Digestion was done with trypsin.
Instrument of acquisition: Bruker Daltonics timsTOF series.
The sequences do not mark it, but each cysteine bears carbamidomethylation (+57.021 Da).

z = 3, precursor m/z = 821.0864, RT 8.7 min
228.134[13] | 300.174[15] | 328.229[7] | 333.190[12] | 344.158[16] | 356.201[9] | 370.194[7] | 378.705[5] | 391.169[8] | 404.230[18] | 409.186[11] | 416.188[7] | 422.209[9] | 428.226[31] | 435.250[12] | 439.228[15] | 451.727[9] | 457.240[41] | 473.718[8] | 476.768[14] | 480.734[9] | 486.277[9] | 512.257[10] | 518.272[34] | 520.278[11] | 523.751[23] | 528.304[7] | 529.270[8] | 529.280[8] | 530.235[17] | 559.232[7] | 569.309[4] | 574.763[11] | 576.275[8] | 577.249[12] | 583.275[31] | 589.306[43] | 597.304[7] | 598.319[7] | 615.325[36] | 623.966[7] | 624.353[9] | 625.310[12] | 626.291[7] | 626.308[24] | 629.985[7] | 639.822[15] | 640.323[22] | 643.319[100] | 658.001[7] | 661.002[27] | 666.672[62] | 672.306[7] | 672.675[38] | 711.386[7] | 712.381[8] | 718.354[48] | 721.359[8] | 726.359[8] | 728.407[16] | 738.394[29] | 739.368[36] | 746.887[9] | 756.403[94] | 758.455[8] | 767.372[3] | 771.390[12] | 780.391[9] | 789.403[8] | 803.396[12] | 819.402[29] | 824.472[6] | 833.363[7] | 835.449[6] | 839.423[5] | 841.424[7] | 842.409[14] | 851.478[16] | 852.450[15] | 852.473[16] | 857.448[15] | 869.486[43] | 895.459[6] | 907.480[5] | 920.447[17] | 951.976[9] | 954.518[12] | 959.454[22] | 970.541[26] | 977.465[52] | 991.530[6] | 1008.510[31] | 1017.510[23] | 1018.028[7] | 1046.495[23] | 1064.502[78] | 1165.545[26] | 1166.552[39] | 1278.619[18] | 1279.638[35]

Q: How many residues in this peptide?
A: Length: 22 residues.

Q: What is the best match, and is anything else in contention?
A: AEARINTQWLLTSGTTEANAWK 99%

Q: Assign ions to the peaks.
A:
  333.19 y2
  404.23 y3
  518.27 y4
  589.31 y5
  718.35 y6
  819.40 y7
  920.45 y8
  977.47 y9
  1064.50 y10
  1165.55 y11
  583.28 y11(2+)
  1278.62 y12
  639.82 y12(2+)
  789.40 y14(2+)
  1017.51 y18(2+)
  428.23 b4
  756.40 b7
  378.71 b7(2+)
  451.73 y8-H2O(2+)
  959.45 y9-H2O
  480.73 y9-NH3(2+)
  1046.50 y10-H2O
  523.75 y10-H2O(2+)
  574.76 y11-NH3(2+)
  780.39 y14-H2O(2+)
  951.98 y17-H2O(2+)
  1008.51 y18-H2O(2+)
  738.39 b7-H2O
  739.37 b7-NH3
  370.19 b7-NH3(2+)
  728.41 a7
  228.13 int(IN)
  344.16 int(NTQ)
  457.24 int(INTQ)
  529.28 int(TQWL)
  530.24 int(NTQW)
  640.32 y12(2+)+i

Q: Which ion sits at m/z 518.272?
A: For m/z 518.272, the assignment is y4: the last 4 residues (NAWK), charge 1+.

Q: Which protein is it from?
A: Streptavidin (P22629, Streptomyces avidinii), residues 124 to 145.